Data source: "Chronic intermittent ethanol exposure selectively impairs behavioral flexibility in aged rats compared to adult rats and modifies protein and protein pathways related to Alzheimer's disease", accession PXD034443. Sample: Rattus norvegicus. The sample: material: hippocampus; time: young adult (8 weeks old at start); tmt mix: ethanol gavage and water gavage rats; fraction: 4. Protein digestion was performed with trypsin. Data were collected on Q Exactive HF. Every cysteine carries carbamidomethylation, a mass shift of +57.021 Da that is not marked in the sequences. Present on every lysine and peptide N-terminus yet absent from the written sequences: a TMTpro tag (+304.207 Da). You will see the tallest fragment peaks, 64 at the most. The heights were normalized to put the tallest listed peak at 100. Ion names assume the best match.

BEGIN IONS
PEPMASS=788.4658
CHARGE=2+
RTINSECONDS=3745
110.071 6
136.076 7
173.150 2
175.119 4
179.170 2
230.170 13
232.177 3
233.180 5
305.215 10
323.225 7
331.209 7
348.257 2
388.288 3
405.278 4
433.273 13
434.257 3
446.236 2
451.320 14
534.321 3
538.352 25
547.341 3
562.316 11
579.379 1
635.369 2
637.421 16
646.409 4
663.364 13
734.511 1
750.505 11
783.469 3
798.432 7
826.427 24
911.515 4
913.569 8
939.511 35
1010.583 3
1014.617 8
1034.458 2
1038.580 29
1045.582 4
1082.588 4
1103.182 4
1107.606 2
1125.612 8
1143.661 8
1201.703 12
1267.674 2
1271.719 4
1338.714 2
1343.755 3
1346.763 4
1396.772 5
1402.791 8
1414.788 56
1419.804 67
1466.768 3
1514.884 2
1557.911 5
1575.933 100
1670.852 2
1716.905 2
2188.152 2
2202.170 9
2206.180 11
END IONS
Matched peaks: Y immonium 136.076; intact tag 305.215; a1 405.278; b1 433.273; y1 451.320; a2 534.321; y2 538.352; b2 562.316; a3 635.369; y3 637.421; b3 663.364; y4 750.505; a4 798.432; b4 826.427; a5 911.515; y5 913.569; b5 939.511; a6 1010.583; y6 1014.617; b6 1038.580; b7-H2O 1107.606; b7 1125.612; y7 1143.661; parent 1575.933
Top candidate: QETYLVSK, probability 0.99
Modifications: only the fixed ones; Molecular formula: C59[13C]14H120N12[15N]4O21; Intensity explained: 56%; Bonds covered: 7 of 7; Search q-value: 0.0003; Protein: DmX-like protein 1 (Dmxl1, A0A8I5ZU67); Protein's organism: Rattus norvegicus; Measured neutral mass: 1574.917 Da; Residues whose order the peaks leave open: none